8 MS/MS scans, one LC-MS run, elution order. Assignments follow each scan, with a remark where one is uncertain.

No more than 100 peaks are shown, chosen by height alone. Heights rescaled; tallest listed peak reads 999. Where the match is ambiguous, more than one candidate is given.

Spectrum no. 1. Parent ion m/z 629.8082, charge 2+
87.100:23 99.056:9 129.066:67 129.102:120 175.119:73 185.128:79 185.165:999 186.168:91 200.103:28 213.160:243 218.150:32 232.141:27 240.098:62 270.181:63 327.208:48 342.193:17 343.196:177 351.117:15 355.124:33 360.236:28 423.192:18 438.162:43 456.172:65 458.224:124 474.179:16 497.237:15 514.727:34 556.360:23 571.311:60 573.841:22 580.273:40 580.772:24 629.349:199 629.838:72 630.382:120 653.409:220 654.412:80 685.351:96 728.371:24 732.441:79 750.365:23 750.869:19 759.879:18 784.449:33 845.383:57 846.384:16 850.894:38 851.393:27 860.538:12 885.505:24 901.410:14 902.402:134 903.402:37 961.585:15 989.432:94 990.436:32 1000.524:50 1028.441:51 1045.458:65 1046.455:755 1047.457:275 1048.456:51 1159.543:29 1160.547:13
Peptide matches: not identified

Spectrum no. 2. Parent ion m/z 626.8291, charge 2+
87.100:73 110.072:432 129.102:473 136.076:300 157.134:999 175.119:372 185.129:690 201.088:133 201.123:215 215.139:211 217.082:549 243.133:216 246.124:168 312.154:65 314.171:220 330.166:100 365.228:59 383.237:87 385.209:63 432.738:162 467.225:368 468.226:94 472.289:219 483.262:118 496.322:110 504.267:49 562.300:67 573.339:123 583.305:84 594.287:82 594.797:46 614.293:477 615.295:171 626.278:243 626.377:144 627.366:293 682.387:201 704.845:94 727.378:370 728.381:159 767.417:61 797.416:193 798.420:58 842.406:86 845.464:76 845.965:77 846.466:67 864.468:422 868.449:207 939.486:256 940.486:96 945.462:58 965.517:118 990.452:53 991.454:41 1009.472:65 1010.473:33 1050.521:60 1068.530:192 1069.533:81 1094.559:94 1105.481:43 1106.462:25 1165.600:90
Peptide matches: not identified

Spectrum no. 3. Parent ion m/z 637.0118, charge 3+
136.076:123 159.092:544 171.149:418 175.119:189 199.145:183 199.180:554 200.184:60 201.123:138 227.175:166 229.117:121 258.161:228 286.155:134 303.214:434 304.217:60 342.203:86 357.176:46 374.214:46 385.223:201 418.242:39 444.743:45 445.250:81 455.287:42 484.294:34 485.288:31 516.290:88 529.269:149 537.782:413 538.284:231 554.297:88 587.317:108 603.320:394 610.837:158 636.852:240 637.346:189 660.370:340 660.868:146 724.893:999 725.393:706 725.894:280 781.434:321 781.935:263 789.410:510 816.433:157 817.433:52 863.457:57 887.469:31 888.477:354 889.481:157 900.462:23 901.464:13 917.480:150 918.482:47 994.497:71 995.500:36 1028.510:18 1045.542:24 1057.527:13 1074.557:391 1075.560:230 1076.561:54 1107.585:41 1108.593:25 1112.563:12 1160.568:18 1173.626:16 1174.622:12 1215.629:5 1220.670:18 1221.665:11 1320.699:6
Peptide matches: no confident match

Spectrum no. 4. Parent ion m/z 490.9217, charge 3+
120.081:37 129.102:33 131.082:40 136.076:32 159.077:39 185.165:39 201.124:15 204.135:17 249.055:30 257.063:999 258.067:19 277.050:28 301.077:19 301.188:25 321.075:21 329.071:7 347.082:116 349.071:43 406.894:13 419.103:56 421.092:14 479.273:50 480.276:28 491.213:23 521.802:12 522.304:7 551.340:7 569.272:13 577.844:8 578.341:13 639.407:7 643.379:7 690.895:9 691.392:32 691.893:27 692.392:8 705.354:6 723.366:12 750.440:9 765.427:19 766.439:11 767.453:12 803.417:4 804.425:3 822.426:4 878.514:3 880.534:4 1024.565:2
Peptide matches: not identified

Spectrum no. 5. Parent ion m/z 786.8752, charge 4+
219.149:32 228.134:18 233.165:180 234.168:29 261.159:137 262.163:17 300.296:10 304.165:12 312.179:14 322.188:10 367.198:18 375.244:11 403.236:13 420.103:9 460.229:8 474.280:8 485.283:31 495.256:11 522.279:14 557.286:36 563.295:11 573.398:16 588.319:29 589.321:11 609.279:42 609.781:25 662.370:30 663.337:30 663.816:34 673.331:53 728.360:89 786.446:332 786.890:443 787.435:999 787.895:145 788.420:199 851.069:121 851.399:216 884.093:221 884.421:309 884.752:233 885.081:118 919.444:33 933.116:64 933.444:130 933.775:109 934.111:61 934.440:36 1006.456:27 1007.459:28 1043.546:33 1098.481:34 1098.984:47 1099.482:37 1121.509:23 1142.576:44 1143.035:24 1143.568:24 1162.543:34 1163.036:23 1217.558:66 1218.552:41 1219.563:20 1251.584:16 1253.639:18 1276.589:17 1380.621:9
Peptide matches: no peptide assigned

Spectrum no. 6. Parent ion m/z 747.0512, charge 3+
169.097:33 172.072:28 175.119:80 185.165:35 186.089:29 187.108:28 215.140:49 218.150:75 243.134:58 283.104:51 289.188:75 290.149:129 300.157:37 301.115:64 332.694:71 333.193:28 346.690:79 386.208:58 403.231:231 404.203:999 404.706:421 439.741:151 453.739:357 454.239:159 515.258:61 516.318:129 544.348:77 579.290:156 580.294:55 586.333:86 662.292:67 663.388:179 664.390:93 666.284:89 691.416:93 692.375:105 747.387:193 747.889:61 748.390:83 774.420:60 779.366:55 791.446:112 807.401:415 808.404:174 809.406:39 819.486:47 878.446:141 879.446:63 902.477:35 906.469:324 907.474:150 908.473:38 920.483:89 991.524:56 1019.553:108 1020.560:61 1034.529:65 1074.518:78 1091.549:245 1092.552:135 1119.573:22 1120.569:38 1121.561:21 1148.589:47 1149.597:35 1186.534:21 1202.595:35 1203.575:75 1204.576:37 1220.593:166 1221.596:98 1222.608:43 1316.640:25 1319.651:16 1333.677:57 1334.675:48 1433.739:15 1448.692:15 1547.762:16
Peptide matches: unidentified

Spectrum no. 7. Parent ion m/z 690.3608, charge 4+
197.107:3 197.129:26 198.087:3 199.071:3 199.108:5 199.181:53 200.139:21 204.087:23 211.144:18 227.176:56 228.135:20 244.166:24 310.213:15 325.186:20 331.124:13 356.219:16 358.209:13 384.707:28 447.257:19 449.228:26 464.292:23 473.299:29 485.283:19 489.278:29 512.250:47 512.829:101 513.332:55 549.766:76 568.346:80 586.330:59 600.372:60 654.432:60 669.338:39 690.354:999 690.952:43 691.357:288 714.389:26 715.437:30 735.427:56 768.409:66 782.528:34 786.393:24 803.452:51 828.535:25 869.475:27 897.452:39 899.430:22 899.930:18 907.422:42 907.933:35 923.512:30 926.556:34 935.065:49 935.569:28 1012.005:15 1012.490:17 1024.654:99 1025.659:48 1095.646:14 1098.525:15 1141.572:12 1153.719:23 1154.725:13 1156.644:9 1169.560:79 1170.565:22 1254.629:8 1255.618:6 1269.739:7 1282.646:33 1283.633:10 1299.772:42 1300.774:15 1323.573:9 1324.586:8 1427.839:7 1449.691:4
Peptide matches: none found

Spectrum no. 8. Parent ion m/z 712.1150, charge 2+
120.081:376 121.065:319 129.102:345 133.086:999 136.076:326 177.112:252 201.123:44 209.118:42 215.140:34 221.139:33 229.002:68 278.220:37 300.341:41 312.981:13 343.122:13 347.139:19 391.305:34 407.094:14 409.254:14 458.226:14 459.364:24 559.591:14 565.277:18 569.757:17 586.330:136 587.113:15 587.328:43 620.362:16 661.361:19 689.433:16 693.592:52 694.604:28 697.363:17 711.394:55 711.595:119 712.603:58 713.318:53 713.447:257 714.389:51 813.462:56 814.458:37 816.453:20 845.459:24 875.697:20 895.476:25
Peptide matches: no peptide assigned

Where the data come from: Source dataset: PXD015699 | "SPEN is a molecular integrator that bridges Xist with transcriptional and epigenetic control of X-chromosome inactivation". Species sampled: Mus musculus. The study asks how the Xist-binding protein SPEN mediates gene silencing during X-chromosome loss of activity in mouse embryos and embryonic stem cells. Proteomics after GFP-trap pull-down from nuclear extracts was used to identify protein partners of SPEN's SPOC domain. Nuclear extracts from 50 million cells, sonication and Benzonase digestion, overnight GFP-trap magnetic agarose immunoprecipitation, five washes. The sample: material: nuclear extract; extract: GFP-trap immunoprecipitate. The digesting enzyme was trypsin. Fragmentation by HCD; spectra measured on Q Exactive HF-X.